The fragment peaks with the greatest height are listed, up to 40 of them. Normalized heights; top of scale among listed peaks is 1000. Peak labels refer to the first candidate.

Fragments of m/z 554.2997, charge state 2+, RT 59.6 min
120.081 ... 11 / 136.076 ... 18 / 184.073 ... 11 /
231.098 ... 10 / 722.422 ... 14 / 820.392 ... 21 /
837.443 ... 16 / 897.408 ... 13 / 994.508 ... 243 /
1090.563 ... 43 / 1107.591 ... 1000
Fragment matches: 722.422 y6, 837.443 y7 +D, 820.392 b7, 1107.591 precursor, 136.076 Y immonium
Top hit: NRDAYSLRI, 0.90
Mods: none
Formula: C47H78N16O15
Calculated monoisotopic mass: 1106.5833 Da
Protein match: DnaJ homolog subfamily C member 10 (DNAJC10, Q8IXB1)
Protein positions: 654-662
Species: Homo sapiens
Observed mass: 1106.585 Da

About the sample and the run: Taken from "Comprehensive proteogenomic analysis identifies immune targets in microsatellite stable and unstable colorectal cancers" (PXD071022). Sample: Homo sapiens. Recorded for this sample: material: primary tumor tissue (colon); clinical group: colorectal adenocarcinoma; extract: HLA class I peptides (W6/32 immunoprecipitation). Digestion protocol: none (no protease). MS/MS acquired on Orbitrap Ascend.